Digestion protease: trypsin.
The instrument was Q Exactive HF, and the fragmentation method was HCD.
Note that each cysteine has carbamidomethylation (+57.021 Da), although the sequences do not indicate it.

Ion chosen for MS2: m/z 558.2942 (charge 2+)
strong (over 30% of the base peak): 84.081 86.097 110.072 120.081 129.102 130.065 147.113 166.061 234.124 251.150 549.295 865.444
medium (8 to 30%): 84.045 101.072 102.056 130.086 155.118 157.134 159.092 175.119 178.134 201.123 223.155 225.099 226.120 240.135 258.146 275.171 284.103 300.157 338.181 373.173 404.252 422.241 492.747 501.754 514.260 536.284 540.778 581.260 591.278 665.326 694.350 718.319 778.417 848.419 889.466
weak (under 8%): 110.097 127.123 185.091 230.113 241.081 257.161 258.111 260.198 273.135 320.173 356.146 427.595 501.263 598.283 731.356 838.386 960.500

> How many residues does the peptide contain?
It contains 9 residues.

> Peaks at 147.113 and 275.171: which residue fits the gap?
With a residue mass of 128.059, glutamine (Q) matches the gap of 128.058.

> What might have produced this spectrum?
LHSLENFQK
Match confidence: very high, 99%

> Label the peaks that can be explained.
84.045 [imm. E-H2O], 84.081 [imm. K-NH3], 86.097 [imm. L/I], 101.072 [imm. Q], 102.056 [imm. E], 110.072 [imm. H], 120.081 [imm. F], 129.102 [y1-H2O], 130.086 [y1-NH3], 147.113 [y1], 201.123 [internal-SL], 223.155 [a2], 225.099 [internal-HS], 251.150 [b2], 257.161 [y2-H2O], 258.146 [y2-NH3], 275.171 [y2], 320.173 [b3-H2O], 338.181 [b3], 422.241 [y3], 492.747 [y8-H2O++], 501.754 [y8++], 536.284 [y4], 549.295 [prec-H2O++], 665.326 [y5], 694.350 [b6], 778.417 [y6], 848.419 [y7-NH3], 865.444 [y7]

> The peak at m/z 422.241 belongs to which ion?
The m/z 422.241 peak is y3, meaning the last 3 residues (FQK), charge 1+.

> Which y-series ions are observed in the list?
y1, y2, y3, y4, y5, y6, y7 and y8.

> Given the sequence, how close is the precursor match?
The theoretical value, m/z 558.2958, yields a relative error of -2.9 ppm.